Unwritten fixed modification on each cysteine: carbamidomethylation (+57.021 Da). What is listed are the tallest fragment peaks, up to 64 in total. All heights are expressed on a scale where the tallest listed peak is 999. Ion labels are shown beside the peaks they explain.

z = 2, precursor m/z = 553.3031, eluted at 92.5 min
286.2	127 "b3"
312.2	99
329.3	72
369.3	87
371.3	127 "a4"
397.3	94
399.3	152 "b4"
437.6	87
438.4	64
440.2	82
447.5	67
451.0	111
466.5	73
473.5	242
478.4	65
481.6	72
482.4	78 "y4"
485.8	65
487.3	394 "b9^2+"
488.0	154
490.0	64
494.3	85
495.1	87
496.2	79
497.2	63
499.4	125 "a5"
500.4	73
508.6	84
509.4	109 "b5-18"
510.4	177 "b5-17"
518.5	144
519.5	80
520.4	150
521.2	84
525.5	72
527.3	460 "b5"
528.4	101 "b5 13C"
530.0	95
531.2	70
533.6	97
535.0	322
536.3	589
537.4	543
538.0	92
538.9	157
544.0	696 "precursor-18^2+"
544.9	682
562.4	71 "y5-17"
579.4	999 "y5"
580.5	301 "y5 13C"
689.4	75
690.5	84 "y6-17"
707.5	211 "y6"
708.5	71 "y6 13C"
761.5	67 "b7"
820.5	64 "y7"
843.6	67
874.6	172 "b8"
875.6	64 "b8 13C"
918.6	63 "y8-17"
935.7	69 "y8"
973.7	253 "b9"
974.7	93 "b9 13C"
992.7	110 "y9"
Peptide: IGDLQPHIVN (99%)
Formula: C49H80N14O15 | Calculated mass: 1104.5928 Da | Matched intensity: 50% | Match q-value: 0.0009 | Neutral mass: 1104.592 Da | Peptide ends: one end was not made by the enzyme

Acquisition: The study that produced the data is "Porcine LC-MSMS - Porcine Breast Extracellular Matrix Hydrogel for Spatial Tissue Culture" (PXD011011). Species of origin: Sus scrofa domesticus. The sample: material: decellularized breast fatty tissue extracellular matrix. Protease used: trypsin. Data were collected on LTQ Orbitrap Elite. Fragment tolerance: 0.5 m/z.